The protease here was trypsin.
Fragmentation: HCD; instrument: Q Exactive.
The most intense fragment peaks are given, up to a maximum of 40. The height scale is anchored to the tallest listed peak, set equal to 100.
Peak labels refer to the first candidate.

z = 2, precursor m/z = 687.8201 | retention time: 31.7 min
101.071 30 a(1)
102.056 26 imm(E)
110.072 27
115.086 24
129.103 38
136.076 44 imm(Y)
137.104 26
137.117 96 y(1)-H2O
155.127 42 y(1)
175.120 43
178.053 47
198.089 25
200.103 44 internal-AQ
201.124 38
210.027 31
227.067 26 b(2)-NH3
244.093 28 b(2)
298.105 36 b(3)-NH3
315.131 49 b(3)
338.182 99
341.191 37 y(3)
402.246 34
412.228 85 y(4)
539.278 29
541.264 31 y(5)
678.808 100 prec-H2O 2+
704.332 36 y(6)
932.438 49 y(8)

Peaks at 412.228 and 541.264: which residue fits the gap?
The spacing comes out at 129.036. That corresponds to glutamate (E), residue mass 129.043.

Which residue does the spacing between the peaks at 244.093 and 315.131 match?
The observed gap, 71.038, agrees with the residue mass of alanine (A), 71.037.

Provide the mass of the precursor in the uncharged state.
1373.626 Da = 2 × (m/z − 1.00728).

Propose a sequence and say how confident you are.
{"QDAQDLYEAGEK(+8)": "99%"}

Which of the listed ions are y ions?
y1, y3, y4, y5, y6 and y8.